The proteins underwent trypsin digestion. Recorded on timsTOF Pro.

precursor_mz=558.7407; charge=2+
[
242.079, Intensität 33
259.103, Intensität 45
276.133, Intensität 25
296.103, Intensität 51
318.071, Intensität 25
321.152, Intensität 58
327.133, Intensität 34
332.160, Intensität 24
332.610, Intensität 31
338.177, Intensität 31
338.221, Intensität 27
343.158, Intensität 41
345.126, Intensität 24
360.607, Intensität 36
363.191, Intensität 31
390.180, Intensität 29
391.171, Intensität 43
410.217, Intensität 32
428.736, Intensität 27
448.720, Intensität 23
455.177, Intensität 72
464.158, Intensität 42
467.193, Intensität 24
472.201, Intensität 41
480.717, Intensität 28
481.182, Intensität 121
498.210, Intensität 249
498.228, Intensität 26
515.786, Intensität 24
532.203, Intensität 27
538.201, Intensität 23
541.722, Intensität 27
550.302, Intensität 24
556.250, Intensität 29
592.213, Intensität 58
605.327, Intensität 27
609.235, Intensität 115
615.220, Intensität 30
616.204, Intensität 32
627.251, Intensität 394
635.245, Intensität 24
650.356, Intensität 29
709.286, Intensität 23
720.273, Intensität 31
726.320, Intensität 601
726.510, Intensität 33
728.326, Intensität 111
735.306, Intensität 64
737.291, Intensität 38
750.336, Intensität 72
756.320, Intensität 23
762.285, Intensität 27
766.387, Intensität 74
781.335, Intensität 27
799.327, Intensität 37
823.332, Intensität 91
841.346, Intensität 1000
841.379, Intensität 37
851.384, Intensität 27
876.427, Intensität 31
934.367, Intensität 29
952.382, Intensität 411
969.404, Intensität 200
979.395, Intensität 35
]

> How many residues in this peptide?
8 residues in total.

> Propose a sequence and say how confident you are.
{"FQDVEC[Carbamidomethyl]YR": "99%"}

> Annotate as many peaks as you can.
y2+ = 338.177; y3+ = 498.210; y4+ = 627.251; y5+ = 726.320; y6+ = 841.346; y7+ = 969.404; b2+ = 276.133; y2-NH3+ = 321.152; y3-NH3+ = 481.182; y5-NH3+ = 709.286; y6-H2O+ = 823.332; y7-NH3+ = 952.382; b2-NH3+ = 259.103; internal QDV = 343.158; internal QDVE = 472.201

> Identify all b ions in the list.
b2.